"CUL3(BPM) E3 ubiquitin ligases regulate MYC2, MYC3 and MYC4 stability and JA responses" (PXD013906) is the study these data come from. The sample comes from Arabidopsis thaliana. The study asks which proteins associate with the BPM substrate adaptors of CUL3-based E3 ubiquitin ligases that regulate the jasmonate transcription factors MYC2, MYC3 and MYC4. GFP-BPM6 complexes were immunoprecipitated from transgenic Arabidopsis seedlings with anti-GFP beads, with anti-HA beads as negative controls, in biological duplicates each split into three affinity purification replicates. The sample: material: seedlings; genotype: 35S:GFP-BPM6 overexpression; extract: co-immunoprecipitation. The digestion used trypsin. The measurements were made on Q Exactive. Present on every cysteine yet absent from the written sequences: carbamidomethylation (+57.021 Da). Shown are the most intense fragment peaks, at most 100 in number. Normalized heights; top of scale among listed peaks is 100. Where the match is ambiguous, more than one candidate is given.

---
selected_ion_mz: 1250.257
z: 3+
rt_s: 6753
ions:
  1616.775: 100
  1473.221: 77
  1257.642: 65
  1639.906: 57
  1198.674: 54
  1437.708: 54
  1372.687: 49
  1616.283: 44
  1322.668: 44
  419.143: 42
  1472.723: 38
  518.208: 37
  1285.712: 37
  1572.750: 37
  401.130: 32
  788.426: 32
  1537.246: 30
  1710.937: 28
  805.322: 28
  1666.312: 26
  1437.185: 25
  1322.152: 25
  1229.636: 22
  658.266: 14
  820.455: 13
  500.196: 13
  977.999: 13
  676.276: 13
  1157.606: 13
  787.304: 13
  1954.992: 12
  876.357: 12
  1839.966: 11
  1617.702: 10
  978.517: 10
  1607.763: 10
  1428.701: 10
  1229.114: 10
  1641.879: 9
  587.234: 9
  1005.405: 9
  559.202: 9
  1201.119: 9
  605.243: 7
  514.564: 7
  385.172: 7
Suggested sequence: N[Deamidated]SSEVSAEAETEGGSSTAVDEAPKESPSLISALNVER
Confidence: fairly confident, 95%
Mods: deamidation on N1 | Elemental formula: C153H250N42O67 | Calculated mass: 3747.7446 Da | Share of listed intensity explained: 82% | Backbone bonds with an ion: 18 of 36 | Measured neutral mass: 3747.749 Da | Stretches of unproven order: N1-E4, G14-V19, P23-E25, P27-I30, S31-L33, N34-R37
Assignments: y7 (788.43), y11 (1198.67), y12 +S (1285.71), y15 +PKE (1639.91), y15²⁺ (820.46), y16 +A (1710.94), y17 +E (1839.97), y18 +D (1954.99), y18²⁺ (978.00), y24²⁺ (1229.11), y25²⁺ +G (1257.64), y26²⁺ +E (1322.15), y27²⁺ +T (1372.69), y28²⁺ +E (1437.19), y29²⁺ +A (1472.72), y30²⁺ +E (1537.25), y31²⁺ +A (1572.75), y32²⁺ +S (1616.28), b4 (419.14), b5 +V (518.21), b6 +S (605.24), b7 +A (676.28), b8 +E (805.32), b9 +A (876.36), b10 +E (1005.41), b33²⁺ (1616.78), y28-NH3²⁺ (1428.70), b4-H2O (401.13), b5-H2O (500.20), b6-H2O (587.23), b7-H2O (658.27), b8-H2O (787.30), b33-H2O²⁺ (1607.76), y29²⁺ isotope (1473.22)